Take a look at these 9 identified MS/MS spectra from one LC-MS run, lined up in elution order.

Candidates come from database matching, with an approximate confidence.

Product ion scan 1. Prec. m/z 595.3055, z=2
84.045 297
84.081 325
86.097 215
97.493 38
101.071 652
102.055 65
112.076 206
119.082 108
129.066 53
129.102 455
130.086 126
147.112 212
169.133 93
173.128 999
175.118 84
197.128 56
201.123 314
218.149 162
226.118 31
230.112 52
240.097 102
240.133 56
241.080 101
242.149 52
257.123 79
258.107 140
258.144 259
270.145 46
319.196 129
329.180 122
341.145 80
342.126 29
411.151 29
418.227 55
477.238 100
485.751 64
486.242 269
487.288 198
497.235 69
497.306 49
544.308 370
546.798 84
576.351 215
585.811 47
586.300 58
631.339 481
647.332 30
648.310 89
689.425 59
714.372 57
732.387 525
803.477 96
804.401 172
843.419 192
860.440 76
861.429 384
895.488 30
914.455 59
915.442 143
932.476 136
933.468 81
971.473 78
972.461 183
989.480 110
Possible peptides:
1) SLQQ[+0.9840]TSGPATAK	0.98
Molecular formula: C49H84N14O20
Theoretical neutral mass: 1188.5986 Da
Backbone bonds with an ion: 9 of 11
Stretches of unproven order: S1-L2, P8-A9
Interpreted peaks: 84.05 imm(Q-NH3); 84.08 imm(K-NH3); 86.10 imm(L/I); 101.07 imm(Q); 129.10 y1-H2O; 130.09 y1-NH3; 147.11 y1; 173.13 a2; 201.12 b2; 218.15 y2; 226.12 int. GPA; 230.11 int. QQ[+0.9840]-CO; 242.15 int. LQ; 258.11 int. QQ[+0.9840]; 270.15 int. PAT; 319.20 y3; 329.18 b3; 486.24 y10-H2O++; 487.29 y5; 544.31 y6; 586.30 parent-H2O++; 631.34 y7; 714.37 y8-H2O; 732.39 y8; 843.42 y9-H2O; 861.43 y9; 971.47 y10-H2O; 972.46 b10; 989.48 y10

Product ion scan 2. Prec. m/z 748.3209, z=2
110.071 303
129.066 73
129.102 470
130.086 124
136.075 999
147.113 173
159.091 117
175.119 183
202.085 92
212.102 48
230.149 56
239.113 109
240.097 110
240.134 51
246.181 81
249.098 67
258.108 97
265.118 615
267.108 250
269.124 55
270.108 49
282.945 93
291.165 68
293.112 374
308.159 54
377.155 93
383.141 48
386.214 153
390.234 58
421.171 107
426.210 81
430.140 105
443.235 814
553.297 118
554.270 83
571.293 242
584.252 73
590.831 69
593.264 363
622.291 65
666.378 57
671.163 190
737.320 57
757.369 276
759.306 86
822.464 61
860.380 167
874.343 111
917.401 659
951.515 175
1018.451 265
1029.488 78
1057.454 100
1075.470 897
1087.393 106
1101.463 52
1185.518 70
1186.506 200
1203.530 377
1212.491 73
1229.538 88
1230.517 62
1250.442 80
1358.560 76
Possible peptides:
1) YEQGTGCWQGPNR	0.99
Molecular formula: C63H90N20O21S
Theoretical neutral mass: 1494.6310 Da
Backbone bonds with an ion: 10 of 12
Stretches of unproven order: Y1-E2, P11-N12
Interpreted peaks: 136.08 imm(Y); 159.09 imm(W); 175.12 y1; 212.10 int. PN; 240.10 int. EQ-H2O; 258.11 int. EQ; 265.12 a2; 269.12 int. GPN; 293.11 b2; 386.21 y3; 421.17 b3; 426.21 y4-NH3; 443.24 y4; 554.27 y5-NH3; 571.29 y5; 593.26 y11-H2O++; 757.37 y6; 860.38 y7; 917.40 y8; 1018.45 y9; 1057.45 y10-H2O; 1075.47 y10; 1185.52 y11-H2O; 1186.51 y11-NH3; 1203.53 y11

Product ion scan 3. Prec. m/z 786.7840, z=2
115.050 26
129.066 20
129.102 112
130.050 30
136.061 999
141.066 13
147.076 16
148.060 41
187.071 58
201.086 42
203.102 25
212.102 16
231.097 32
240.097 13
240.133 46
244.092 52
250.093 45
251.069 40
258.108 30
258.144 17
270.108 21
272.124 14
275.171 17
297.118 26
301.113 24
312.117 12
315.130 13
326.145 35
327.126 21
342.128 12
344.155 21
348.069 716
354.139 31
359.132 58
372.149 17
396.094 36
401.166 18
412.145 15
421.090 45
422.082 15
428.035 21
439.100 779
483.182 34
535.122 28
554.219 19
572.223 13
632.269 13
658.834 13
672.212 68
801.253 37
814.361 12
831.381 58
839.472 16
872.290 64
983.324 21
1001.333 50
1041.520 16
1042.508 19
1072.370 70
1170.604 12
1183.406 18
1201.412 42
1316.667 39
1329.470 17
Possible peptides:
1) GGEGAEAEAEKCSCCE	0.99
Molecular formula: C58H93N17O28S3
Theoretical neutral mass: 1571.5538 Da
Backbone bonds with an ion: 11 of 15
Stretches of unproven order: K11-C14
Interpreted peaks: 115.05 b2; 130.05 y1-H2O; 148.06 y1; 244.09 b3; 251.07 y2; 301.11 b4; 344.16 a5; 354.14 b5-H2O; 372.15 b5; 483.18 b6-H2O; 554.22 b7-H2O; 572.22 b7; 672.21 y6; 801.25 y7; 872.29 y8; 983.32 y9-H2O; 1001.33 y9; 1072.37 y10; 1183.41 y11-H2O; 1201.41 y11; 1329.47 y13

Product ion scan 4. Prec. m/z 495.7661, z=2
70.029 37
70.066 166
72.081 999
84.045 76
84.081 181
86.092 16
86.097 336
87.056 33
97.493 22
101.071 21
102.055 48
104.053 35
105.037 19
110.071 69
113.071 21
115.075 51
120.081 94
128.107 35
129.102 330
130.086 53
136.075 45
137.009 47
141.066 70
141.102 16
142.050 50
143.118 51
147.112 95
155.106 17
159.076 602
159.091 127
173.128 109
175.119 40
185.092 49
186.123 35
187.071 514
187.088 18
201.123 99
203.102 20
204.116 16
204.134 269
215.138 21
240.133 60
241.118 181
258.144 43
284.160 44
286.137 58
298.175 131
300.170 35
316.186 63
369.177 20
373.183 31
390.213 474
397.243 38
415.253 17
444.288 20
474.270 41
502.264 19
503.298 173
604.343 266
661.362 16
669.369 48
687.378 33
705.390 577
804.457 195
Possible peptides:
1) N[+0.9840]AVTTLWGK	0.98
Molecular formula: C45H71N11O14
Theoretical neutral mass: 989.5182 Da
Backbone bonds with an ion: 7 of 8
Stretches of unproven order: N1-A2
Interpreted peaks: 72.08 imm(V); 84.08 imm(K-NH3); 86.10 imm(L/I); 129.10 y1-H2O; 130.09 y1-NH3; 147.11 y1; 159.08 a2; 159.09 imm(W); 173.13 int. VT-CO; 185.09 int. TT-H2O; 186.12 y2-H2O; 187.07 b2; 201.12 int. VT; 203.10 int. TT; 204.13 y2; 215.14 int. TL; 258.14 a3; 286.14 b3; 298.18 int. TTL-H2O; 300.17 int. LW; 316.19 int. TTL; 369.18 b4-H2O; 373.18 y3-NH3; 390.21 y3; 415.25 int. VTTL; 502.26 int. TTLW; 503.30 y4; 604.34 y5; 687.38 y6-H2O; 705.39 y6; 804.46 y7

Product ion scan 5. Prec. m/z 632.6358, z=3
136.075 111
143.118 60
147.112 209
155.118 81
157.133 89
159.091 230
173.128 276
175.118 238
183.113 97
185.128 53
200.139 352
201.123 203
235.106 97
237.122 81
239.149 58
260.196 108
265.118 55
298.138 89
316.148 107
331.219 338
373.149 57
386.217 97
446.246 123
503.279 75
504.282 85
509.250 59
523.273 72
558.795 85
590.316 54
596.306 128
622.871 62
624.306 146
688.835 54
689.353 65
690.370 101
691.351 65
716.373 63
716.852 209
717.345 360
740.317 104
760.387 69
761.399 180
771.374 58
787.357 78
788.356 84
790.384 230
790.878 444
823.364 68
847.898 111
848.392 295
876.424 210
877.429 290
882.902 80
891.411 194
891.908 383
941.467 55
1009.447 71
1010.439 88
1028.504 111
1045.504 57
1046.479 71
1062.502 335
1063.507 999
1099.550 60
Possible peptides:
1) ISDFGQ[+0.9840]MASGLNIDDRR	0.98
Molecular formula: C78H126N24O29S
Theoretical neutral mass: 1894.8843 Da
Backbone bonds with an ion: 11 of 16
Stretches of unproven order: S9-D14
Interpreted peaks: 173.13 a2; 175.12 y1; 183.11 b2-H2O; 201.12 b2; 298.14 b3-H2O; 316.15 b3; 331.22 y2; 446.25 y3; 523.27 y9++; 558.80 y10++; 624.31 y11++; 688.84 y12++; 717.35 y13++; 771.37 y6-NH3; 790.88 y14++; 848.39 y15++; 882.90 y16-H2O++; 891.91 y16++; 941.47 y8-NH3; 1028.50 y9-NH3; 1099.55 y10-NH3

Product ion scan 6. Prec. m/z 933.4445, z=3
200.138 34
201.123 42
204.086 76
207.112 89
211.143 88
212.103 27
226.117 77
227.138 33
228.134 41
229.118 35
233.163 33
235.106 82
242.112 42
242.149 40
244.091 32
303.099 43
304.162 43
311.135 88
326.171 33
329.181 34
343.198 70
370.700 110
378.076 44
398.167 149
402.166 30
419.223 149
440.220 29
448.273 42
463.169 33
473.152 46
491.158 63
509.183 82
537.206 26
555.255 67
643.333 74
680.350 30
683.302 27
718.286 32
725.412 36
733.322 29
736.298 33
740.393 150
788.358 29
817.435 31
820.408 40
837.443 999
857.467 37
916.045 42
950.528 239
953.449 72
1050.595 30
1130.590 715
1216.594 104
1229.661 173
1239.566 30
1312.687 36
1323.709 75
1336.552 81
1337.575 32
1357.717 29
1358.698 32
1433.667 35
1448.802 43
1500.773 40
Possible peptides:
1) SFYLNYEEKDSEDQVLPPPLEER isolated at M+1	0.85
Molecular formula: C125H185N29O44
Theoretical neutral mass: 2796.3130 Da
Backbone bonds with an ion: 8 of 22
Stretches of unproven order: S1-F2, L4-Y6, E7-V15, P19-E21, E22-R23
Interpreted peaks: 200.14 int. LN-CO; 207.11 a2; 211.14 int. LP; 228.13 int. LN; 235.11 b2; 244.09 int. DQ; 304.16 y2; 370.70 y6++; 398.17 b3; 419.22 y7++; 643.33 y5; 740.39 y6; 788.36 b6; 820.41 y7-NH3; 837.44 y7; 950.53 y8

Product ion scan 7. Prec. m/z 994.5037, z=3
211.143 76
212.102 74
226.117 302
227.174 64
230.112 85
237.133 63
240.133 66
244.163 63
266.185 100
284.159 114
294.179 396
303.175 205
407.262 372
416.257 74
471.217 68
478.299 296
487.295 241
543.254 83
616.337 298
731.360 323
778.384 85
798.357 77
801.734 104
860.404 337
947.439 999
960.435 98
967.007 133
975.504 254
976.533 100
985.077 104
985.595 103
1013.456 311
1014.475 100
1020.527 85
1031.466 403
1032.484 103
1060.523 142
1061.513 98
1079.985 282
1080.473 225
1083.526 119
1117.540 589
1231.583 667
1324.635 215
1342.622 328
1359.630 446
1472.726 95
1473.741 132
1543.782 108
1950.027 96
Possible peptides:
1) ATTQSPSWTAPPVIALQNGLSEDEALQR isolated at M+1	0.99
Molecular formula: C129H206N36O45
Theoretical neutral mass: 2979.4938 Da
Backbone bonds with an ion: 16 of 27
Stretches of unproven order: A1-T9, P11-V13, Q27-R28
Interpreted peaks: 212.10 int. TQ-H2O; 230.11 int. TQ; 294.18 int. PPV; 303.18 y2; 407.26 int. PPVI; 416.26 y3; 471.22 b5-H2O; 478.30 int. PPVIA; 487.30 y4; 543.25 int. PSWTA; 616.34 y5; 731.36 y6; 860.40 y7; 947.44 y8; 960.44 b9; 967.01 y18-NH3++; 975.50 y18++; 1013.46 b10-H2O; 1031.47 b10; 1060.52 y9; 1117.54 y10; 1231.58 y11; 1324.64 b13; 1342.62 y12-NH3; 1359.63 y12; 1472.73 y13; 1473.74 y13 iso1; 1543.78 y14; 1950.03 y18

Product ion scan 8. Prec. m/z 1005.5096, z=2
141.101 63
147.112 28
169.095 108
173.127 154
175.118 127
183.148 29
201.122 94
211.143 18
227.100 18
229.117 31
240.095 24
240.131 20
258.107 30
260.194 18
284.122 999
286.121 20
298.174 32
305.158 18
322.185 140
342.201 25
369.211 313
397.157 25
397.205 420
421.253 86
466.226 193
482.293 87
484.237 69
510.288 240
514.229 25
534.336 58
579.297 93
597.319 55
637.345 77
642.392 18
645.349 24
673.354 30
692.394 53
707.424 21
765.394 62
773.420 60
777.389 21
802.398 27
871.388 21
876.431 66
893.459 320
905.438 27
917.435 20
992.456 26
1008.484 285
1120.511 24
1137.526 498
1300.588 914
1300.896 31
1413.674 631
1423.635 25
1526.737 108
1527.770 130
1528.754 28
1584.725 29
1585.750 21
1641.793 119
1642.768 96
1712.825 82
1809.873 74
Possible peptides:
1) SLPADILYEDQQCLVFR	0.99
Molecular formula: C90H140N22O28S
Theoretical neutral mass: 2008.9928 Da
Backbone bonds with an ion: 14 of 16
Stretches of unproven order: S1-L2
Interpreted peaks: 141.10 int. PA-CO; 169.10 int. PA; 173.13 a2; 175.12 y1; 183.15 int. LP-CO; 201.12 b2; 211.14 int. LP; 229.12 int. DI; 284.12 int. PAD; 298.17 b3; 305.16 y2-NH3; 322.19 y2; 342.20 int. DIL; 369.21 b4; 397.21 int. LPAD; 421.25 y3; 466.23 b5-H2O; 484.24 b5; 510.29 int. PADIL; 534.34 y4; 597.32 b6; 637.35 y5; 673.35 int. PADILY; 692.39 b7-H2O; 876.43 y7-NH3; 893.46 y7; 905.44 y15++; 1008.48 y8; 1120.51 y9-NH3; 1137.53 y9; 1300.59 y10; 1413.67 y11; 1641.79 y13; 1712.83 y14; 1809.87 y15

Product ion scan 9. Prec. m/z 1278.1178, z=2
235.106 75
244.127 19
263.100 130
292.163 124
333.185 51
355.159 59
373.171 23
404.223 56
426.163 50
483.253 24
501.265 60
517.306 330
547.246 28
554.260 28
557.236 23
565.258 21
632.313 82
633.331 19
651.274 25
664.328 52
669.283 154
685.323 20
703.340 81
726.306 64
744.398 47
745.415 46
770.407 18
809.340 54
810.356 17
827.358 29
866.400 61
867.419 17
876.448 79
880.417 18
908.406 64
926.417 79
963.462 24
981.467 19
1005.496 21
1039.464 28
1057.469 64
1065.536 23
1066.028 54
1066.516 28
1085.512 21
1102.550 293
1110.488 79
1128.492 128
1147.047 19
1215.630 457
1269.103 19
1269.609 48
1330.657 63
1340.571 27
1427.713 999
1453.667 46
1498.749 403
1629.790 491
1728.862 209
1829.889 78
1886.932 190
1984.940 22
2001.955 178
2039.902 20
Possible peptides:
1) DFYKN[+0.9840]GTVMAPDLPEMLDLAGTR	0.99
Molecular formula: C112H175N27O37S2
Theoretical neutral mass: 2554.2084 Da
Backbone bonds with an ion: 18 of 22
Stretches of unproven order: D1-F2, L17-D18, G21-R23
Interpreted peaks: 235.11 a2; 244.13 int. KN[+0.9840]; 263.10 b2; 292.16 int. YK; 333.19 y3; 373.17 int. N[+0.9840]GTV; 404.22 y4; 426.16 b3; 517.31 y5; 554.26 b4; 651.27 b5-H2O; 669.28 b5; 726.31 b6; 745.42 y7; 809.34 b7-H2O; 827.36 b7; 876.45 y8; 908.41 b8-H2O; 926.42 b8; 1005.50 y9; 1057.47 b9; 1065.54 y20++; 1085.51 y10-NH3; 1102.55 y10; 1110.49 b10-H2O; 1128.49 b10; 1147.05 y21++; 1215.63 y11; 1269.10 parent-H2O++; 1269.61 parent-H2O++ iso1; 1330.66 y12; 1340.57 b12; 1427.71 y13; 1453.67 b13; 1498.75 y14; 1629.79 y15; 1728.86 y16; 1829.89 y17; 1886.93 y18; 1984.94 y19-NH3; 2001.96 y19

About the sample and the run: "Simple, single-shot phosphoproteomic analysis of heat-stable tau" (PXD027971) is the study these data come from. The study covers Macaca mulatta and Rattus norvegicus. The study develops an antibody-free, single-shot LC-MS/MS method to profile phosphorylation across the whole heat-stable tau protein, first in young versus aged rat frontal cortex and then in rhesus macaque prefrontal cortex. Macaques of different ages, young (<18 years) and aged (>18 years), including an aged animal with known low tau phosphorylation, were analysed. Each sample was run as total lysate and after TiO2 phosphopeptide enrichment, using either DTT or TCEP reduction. Conditions of this sample: material: dorsolateral prefrontal cortex; time: 28.6 years of age; age group: aged; extract: heat-stable fraction, total lysate (unenriched). The proteins were cleaved with trypsin. MS/MS acquired on Q Exactive.